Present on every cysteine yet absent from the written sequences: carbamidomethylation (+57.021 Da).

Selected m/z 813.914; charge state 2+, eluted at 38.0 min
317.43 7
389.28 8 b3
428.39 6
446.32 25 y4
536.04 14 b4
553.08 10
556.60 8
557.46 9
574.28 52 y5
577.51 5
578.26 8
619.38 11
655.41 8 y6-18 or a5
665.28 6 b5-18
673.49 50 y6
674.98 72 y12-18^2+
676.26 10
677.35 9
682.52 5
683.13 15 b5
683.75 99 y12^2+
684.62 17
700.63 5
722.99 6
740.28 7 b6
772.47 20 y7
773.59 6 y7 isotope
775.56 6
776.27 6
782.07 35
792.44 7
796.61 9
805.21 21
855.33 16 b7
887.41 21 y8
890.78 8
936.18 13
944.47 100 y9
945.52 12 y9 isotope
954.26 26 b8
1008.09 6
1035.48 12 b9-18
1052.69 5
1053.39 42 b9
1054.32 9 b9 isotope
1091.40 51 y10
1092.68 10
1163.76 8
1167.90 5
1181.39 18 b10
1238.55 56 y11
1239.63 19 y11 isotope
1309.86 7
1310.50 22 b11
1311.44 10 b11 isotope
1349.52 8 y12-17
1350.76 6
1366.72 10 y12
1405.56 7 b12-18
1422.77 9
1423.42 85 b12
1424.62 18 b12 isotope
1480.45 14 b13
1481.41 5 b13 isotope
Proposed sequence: FIQM(ox)FGDVVQEIGK
Certainty: almost certain, 99%
Modifications: oxidation on M4 | Monoisotopic mass: 1625.8123 Da | Bond coverage: 12 of 13 | Residues the ladder does not order: F1-I2

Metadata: Organisms in this study: Acetobacterium wieringae and Anaerotignum neopropionicum DSM 3847. The sample: strain: Acetobacterium wieringae strain JM + Anaerotignum neopropionicum DSM 3847; material: cell pellet; treatment: carbon monoxide with 20 mM acetate; medium: basal medium with 1 mM formate, 0.1 g/L yeast extract, 20 mM acetate, CO/N2/CO2 (50:30:20) headspace; time: day 4; extract: SDS lysate, in-gel trypsin digest; fraction: gel slice 1. The protease here was trypsin. Instrument: LTQ Orbitrap (fragmentation by CID). Fragment m/z values are accurate only to about 0.5.